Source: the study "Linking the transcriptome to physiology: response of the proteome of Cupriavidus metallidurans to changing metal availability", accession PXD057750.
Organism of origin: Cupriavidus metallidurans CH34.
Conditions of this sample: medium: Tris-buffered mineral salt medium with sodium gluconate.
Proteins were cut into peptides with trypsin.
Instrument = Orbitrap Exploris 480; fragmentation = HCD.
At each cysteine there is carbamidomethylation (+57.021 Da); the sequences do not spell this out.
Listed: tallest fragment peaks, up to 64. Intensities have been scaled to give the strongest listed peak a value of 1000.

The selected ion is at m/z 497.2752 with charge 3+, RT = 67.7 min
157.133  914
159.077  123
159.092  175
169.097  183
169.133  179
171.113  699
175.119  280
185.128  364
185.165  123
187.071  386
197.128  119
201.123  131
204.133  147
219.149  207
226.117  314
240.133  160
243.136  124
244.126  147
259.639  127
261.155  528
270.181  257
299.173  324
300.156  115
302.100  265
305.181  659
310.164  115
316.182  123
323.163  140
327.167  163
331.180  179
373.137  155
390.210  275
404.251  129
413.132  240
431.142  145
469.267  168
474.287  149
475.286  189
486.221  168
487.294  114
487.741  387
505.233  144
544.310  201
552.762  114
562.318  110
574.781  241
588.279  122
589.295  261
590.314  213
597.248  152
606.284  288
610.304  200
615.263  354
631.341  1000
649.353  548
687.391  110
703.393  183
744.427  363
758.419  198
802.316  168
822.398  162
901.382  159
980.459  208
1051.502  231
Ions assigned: 175.119 y1 +R, 687.391 y7, 758.419 y8 +A, 310.164 b6++, 300.156 y6-NH3++, 544.310 y11-H2O++, 649.353 b14-H2O++, 171.113 a2, 270.181 a3
Peptide: TPVSPHLAAALEGAR 0.55
Measured neutral mass: 1488.804 Da
Probable co-eluting peptide: ALEDGEIISGTVTGK/3 at m/z 497.26, with 185.128 b2, 204.133 y2, 305.181 y3, 404.251 y4, 486.221 b5, 562.318 y6, 615.263 b6